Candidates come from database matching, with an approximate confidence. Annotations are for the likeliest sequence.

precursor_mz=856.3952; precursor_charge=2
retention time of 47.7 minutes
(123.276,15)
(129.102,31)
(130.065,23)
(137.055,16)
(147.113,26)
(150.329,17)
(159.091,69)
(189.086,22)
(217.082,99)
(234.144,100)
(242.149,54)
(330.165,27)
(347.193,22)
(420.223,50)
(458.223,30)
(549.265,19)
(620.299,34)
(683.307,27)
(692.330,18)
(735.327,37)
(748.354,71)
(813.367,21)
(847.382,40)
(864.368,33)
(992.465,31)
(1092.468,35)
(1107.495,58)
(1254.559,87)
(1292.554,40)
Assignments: 147.113 is y1, 234.144 is y2, 420.223 is y3, 549.265 is y4, 620.299 is y5, 735.327 is y6, 864.368 is y7, 992.465 is y8, 1107.495 is y9, 1254.559 is y10, 748.354 is y12^2, 217.082 is b2, 330.165 is b3, 458.223 is b4, 1292.554 is b11, 129.102 is y1-H2O, 683.307 is y11-NH3^2, 189.086 is a2, 847.382 is p-H2O^2, 242.149 is internal-LQ, 159.091 is imm. W
ID: SELQFDKEDAEWSK (confidence 99%)
Modifications: none | Chemical formula: C75H110N18O28 | Monoisotopic mass: 1710.7737 Da | Backbone bonds with an ion: 12 of 13 | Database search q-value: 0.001 | From protein: Vitellogenin-2 (vit-2, P05690) | Location: 121-134 | Protein's organism: Caenorhabditis elegans | Stretches of unproven order: S1-E2

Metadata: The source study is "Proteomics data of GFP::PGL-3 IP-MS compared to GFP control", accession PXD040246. Biological source: Caenorhabditis elegans. Peptides were generated by digestion with trypsin. Spectra were recorded on Orbitrap Exploris 480 using HCD fragmentation.